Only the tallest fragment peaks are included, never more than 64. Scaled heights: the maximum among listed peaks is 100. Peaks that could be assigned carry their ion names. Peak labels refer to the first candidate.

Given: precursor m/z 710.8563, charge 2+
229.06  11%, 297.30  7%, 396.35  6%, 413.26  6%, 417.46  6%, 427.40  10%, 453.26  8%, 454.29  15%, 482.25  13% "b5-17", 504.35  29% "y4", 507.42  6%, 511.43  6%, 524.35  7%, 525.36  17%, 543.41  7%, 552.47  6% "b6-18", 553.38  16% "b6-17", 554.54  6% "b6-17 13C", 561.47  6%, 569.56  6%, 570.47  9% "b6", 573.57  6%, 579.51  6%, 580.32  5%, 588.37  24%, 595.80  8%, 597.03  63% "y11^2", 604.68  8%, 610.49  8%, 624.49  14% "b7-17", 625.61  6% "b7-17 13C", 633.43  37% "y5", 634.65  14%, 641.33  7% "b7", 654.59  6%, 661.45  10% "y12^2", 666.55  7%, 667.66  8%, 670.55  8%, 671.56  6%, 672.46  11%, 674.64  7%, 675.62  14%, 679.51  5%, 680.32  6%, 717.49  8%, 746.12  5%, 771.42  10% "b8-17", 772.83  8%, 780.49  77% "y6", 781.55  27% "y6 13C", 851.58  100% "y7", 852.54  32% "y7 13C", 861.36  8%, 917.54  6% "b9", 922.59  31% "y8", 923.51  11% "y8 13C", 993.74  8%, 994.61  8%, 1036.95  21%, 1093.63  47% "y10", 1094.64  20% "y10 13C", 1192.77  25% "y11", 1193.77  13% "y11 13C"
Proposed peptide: VEVGNAAFESLER
Est. probability: 99%
Mods: none
Calculated mass: 1419.6994 Da
Explained intensity: 64%
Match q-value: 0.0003
Neutral mass: 1419.698 Da
Residues whose order the peaks leave open: G4-N5, S10-R13

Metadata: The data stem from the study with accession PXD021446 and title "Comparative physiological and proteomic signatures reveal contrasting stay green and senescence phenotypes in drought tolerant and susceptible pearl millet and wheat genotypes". Species listed for the study: Triticum aestivum and [Pennisetum] glaucum subsp. monodii. Conditions of this sample: extract: total protein, SDS-PAGE pre-fractionated, in-gel tryptic digest. Cleavage enzyme: trypsin. The mass spectrometer used was LTQ Orbitrap Elite, with CID as the fragmentation method. Fragments were measured at unit resolution, so match them within 0.5 m/z.